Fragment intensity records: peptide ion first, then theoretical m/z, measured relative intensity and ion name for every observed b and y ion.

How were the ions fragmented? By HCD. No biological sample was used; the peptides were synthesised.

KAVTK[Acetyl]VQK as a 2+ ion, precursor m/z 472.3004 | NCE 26
[815.499, 100] = y(7)
[744.461, 90] = y(6)
[645.393, 34] = y(5)
[147.113, 31] = y(1)
[299.208, 21] = b(3)
[797.488, 21] = b(7)
[372.734, 20] = y(6)^2
[669.429, 16] = b(6)
[200.139, 14] = b(2)
[275.171, 11] = y(2)
[544.345, 8] = y(4)
[570.361, 5] = b(5)

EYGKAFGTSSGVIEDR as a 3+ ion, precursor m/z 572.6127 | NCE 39
[532.273, 100] = y(4)
[175.119, 60] = y(1)
[688.362, 50] = y(6)
[419.188, 48] = y(3)
[290.146, 47] = y(2)
[775.394, 30] = y(7)
[631.341, 19] = y(5)
[862.427, 15] = y(8)
[1020.496, 6] = y(10)
[1167.564, 5] = y(11)
[266.640, 3] = y(4)^2
[293.113, 3] = b(2)
[377.182, 3] = b(7)^2
[471.222, 3] = b(9)^2
[543.249, 3] = b(11)^2
[549.267, 3] = b(5)
[316.174, 2] = y(5)^2
[696.335, 2] = b(6)
[753.357, 2] = b(7)
[1085.490, 2] = b(11)
[1238.601, 2] = y(12)

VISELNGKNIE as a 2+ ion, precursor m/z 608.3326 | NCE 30
[1003.505, 100] = y(9)
[213.160, 84] = b(2)
[674.347, 38] = y(6)
[560.304, 29] = y(5)
[955.521, 26] = b(9)
[787.431, 25] = y(7)
[148.060, 22] = y(1)
[429.234, 15] = b(4)
[300.192, 12] = b(3)
[841.478, 12] = b(8)
[916.473, 11] = y(8)
[542.318, 10] = b(5)
[1116.589, 7] = y(10)
[261.145, 6] = y(2)
[503.282, 6] = y(4)
[1068.605, 6] = b(10)
[375.187, 4] = y(3)

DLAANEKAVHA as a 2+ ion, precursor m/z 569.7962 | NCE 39
[229.118, 100] = b(2)
[227.114, 72] = y(2)
[300.155, 39] = b(3)
[397.219, 21] = y(4)
[326.182, 17] = y(3)
[768.400, 14] = y(7)
[839.437, 14] = y(8)
[910.474, 14] = y(9)
[525.314, 13] = y(5)
[455.741, 12] = y(9)^2
[420.222, 11] = y(8)^2
[654.357, 10] = y(6)
[813.410, 10] = b(8)
[384.704, 9] = y(7)^2
[371.193, 5] = b(4)
[912.479, 5] = b(9)
[614.278, 3] = b(6)
[485.235, 2] = b(5)
[512.283, 2] = y(10)^2
[742.373, 2] = b(7)
[327.682, 1] = y(6)^2
[407.209, 1] = b(8)^2

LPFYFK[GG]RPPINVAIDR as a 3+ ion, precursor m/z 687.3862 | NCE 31
[851.973, 100] = y(13)^2
[925.507, 93] = y(14)^2
[687.378, 68] = y(6)
[770.441, 58] = y(12)^2
[974.034, 32] = y(15)^2
[696.907, 22] = y(11)^2
[175.119, 14] = y(1)
[211.144, 14] = b(2)
[575.838, 12] = y(10)^2
[994.568, 8] = y(9)
[358.213, 7] = b(3)
[497.788, 4] = y(9)^2
[474.267, 3] = y(4)
[630.848, 3] = b(9)^2
[897.515, 3] = y(8)
[521.276, 2] = b(4)
[533.795, 2] = b(7)^2
[573.336, 1] = y(5)
[582.322, 1] = b(8)^2
[829.464, 1] = b(13)^2
[943.520, 1] = b(15)^2

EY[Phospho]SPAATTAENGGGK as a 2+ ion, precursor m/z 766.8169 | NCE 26
[834.395, 100] = y(9)
[1073.522, 87] = y(12)
[905.432, 78] = y(10)
[460.112, 60] = b(3)
[733.348, 57] = y(8)
[537.265, 55] = y(12)^2
[1160.554, 38] = y(13)
[373.080, 28] = b(2)
[632.300, 25] = y(7)
[580.781, 21] = y(13)^2
[628.201, 21] = b(5)
[561.263, 17] = y(6)
[699.239, 13] = b(6)
[976.469, 13] = y(11)
[432.220, 12] = y(5)
[318.177, 5] = y(4)
[800.286, 4] = b(7)
[147.113, 3] = y(1)
[261.156, 3] = y(3)

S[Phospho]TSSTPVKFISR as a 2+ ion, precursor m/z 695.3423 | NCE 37
[846.520, 100] = y(7)
[650.398, 23] = y(5)
[522.303, 21] = y(4)
[1034.599, 18] = y(9)
[423.763, 17] = y(7)^2
[947.567, 14] = y(8)
[749.467, 9] = y(6)
[175.119, 8] = y(1)
[375.235, 8] = y(3)
[1121.631, 6] = y(10)
[262.151, 5] = y(2)
[269.053, 5] = b(2)
[474.287, 5] = y(8)^2
[561.319, 4] = y(10)^2
[517.803, 2] = y(9)^2
[611.843, 2] = y(11)^2
[356.085, 1] = b(3)

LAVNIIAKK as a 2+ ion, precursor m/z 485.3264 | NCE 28
[785.524, 100] = y(7)
[686.456, 79] = y(6)
[185.128, 68] = b(2)
[856.561, 51] = y(8)
[393.266, 47] = y(7)^2
[428.784, 38] = y(8)^2
[459.329, 27] = y(4)
[572.413, 22] = y(5)
[346.245, 19] = y(3)
[398.240, 14] = b(4)
[147.113, 13] = y(1)
[511.324, 13] = b(5)
[275.208, 10] = y(2)
[284.197, 9] = b(3)
[343.732, 5] = y(6)^2
[624.408, 2] = b(6)
[695.445, 2] = b(7)

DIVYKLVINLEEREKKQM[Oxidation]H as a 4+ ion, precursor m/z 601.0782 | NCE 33
[229.118, 100] = b(2)
[156.077, 79] = y(1)
[729.362, 51] = y(11)^2
[891.980, 49] = y(14)^2
[725.065, 43] = y(17)^3
[637.688, 41] = y(15)^3
[785.904, 39] = y(12)^2
[835.438, 39] = y(13)^2
[692.042, 29] = y(16)^3
[328.187, 24] = b(3)
[672.340, 23] = y(10)^2
[615.798, 20] = y(9)^2
[732.429, 19] = b(6)
[956.028, 18] = y(15)^2
[831.497, 16] = b(7)
[551.277, 14] = y(8)^2
[303.112, 11] = y(2)
[491.250, 9] = b(4)
[559.266, 7] = y(4)
[431.171, 6] = y(3)
[524.272, 5] = y(12)^3
[619.345, 5] = b(5)
[344.184, 4] = y(5)^2
[448.563, 4] = y(10)^3
[486.756, 4] = y(7)^2
[687.361, 4] = y(5)
[486.577, 3] = y(11)^3
[572.317, 3] = b(14)^3
[594.989, 3] = y(14)^3
[324.840, 2] = y(7)^3
[367.854, 2] = y(8)^3
[557.294, 2] = y(13)^3
[1037.559, 2] = y(16)^2

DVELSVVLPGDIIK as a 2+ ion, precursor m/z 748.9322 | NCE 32
[642.382, 100] = y(6)
[344.145, 59] = b(3)
[215.103, 47] = b(2)
[854.535, 44] = y(8)
[755.466, 37] = y(7)
[1040.635, 32] = y(10)
[953.603, 17] = y(9)
[457.229, 13] = b(4)
[1153.719, 8] = y(11)
[544.261, 7] = b(5)
[373.281, 6] = y(3)
[260.197, 4] = y(2)
[147.113, 3] = y(1)
[488.308, 3] = y(4)
[742.398, 3] = b(7)
[1282.762, 3] = y(12)
[545.329, 2] = y(5)

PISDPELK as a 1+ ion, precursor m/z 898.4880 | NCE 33
[486.292, 100] = y(4)
[413.203, 33] = b(4)
[260.197, 25] = y(2)
[688.351, 15] = y(6)
[639.298, 14] = b(6)
[752.383, 10] = b(7)
[211.144, 7] = b(2)
[601.319, 7] = y(5)
[298.176, 5] = b(3)
[147.113, 4] = y(1)
[389.239, 4] = y(3)
[510.256, 3] = b(5)
[801.435, 3] = y(7)